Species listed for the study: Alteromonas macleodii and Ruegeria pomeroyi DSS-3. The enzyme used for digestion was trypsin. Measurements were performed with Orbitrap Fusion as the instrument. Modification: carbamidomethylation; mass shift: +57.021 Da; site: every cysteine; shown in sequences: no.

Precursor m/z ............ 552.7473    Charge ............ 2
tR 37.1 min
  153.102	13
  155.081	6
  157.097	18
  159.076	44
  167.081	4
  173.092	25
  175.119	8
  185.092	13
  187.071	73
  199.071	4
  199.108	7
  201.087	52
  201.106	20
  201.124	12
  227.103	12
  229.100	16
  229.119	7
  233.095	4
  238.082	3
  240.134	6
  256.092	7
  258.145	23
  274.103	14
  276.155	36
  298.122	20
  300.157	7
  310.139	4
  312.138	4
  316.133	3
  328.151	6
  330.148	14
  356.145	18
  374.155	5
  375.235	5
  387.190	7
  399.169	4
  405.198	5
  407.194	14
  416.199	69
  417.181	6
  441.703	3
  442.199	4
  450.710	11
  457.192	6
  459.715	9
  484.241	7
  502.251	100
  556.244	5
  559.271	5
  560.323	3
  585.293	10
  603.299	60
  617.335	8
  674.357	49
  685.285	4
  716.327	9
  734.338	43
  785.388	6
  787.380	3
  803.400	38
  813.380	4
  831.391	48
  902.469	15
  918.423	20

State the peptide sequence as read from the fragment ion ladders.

The precursor at m/z 552.7473, charge 2+, has a neutral mass of 1103.480 Da.

y ladder, starting at 19.018 for water plus a proton, read from the C-terminus:
y2 276.155: +257.137 = a gap that may be E + K, or R + T (this step gives no order)
y3 405.198: +129.043 = E
y4 502.251: +97.053 = P
y5 603.299: +101.048 = T
y6 734.338: +131.039 = M
y7 831.391: +97.053 = P
y8 918.423: +87.032 = S
The whole peptide (MH+) lies 186.06 above the last y ion, matching a gap that may be W, or A + D, or E + G (this step gives no order)

b series, reading in from the N-terminus, initial value a proton (1.007):
b 187.071: +186.064 = a gap that may be W, or A + D, or E + G (this step gives no order)
b 274.103: +87.032 = S

The steps fix <186.064>SPMTPE<257.137>, where a mass stands for residues that they leave open.

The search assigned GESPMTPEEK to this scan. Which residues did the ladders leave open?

Gap 186.064 -> GE (186.064)
Gap 257.137 -> EK (257.138)
Peptide mass: 1103.480 Da (calculated).

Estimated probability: 99%
Peak identities: {"157.097": "internal SP-CO", "159.076": "a2", "167.081": "internal SP-H2O", "185.092": "internal SP", "187.071": "b2", "199.108": "internal TP", "201.106": "internal PM-CO", "227.103": "internal PE", "229.100": "internal PM", "233.095": "internal MT", "256.092": "b3-H2O", "258.145": "y2-H2O", "274.103": "b3", "276.155": "y2", "298.122": "internal SPM-H2O", "310.139": "internal TPE-H2O", "312.138": "internal PMT-H2O", "316.133": "internal SPM", "328.151": "internal TPE", "330.148": "internal PMT", "356.145": "internal PEE", "387.190": "y3-H2O", "405.198": "y3", "407.194": "y7-H2O++", "416.199": "y7++", "417.181": "internal SPMT", "450.710": "y8-H2O++", "457.192": "internal TPEE", "459.715": "y8++", "484.241": "y4-H2O", "502.251": "y4", "556.244": "internal PMTPE", "585.293": "y5-H2O", "603.299": "y5", "685.285": "internal PMTPEE", "716.327": "y6-H2O", "734.338": "y6", "813.380": "y7-H2O", "831.391": "y7", "918.423": "y8"}